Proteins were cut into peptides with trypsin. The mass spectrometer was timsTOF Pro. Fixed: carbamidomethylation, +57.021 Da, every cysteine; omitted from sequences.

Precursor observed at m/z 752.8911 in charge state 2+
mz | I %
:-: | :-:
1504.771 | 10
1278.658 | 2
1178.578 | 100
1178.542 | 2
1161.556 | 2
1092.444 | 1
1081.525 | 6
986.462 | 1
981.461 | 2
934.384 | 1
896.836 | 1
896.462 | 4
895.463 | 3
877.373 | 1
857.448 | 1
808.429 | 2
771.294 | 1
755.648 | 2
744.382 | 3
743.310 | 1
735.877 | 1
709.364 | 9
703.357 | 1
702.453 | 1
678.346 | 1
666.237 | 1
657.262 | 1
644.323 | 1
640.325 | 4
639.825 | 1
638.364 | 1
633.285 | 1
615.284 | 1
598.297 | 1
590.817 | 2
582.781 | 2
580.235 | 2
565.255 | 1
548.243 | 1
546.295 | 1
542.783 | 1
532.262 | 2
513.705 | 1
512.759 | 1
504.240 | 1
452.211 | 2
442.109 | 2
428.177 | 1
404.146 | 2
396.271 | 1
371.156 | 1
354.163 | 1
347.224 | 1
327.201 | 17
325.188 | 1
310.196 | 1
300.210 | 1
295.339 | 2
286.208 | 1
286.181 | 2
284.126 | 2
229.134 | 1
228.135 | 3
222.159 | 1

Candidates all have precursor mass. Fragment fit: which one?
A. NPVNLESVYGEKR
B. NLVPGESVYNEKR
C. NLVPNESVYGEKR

B.

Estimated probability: 0.99
Fragment matches:
546.295,y4
709.364,y5 +Y
808.429,y6 +V
895.463,y7 +S
512.759,y8^2 +E
1081.525,y9 +G
1178.578,y10 +P
228.135,b2 +NL
327.201,b3 +V
504.240,y8-NH3^2
532.262,y9-H2O^2
1161.556,y10-NH3
744.382,parent-NH3^2
1504.771,parent
284.126,internal PGE
371.156,internal PGES
633.285,internal PGESVY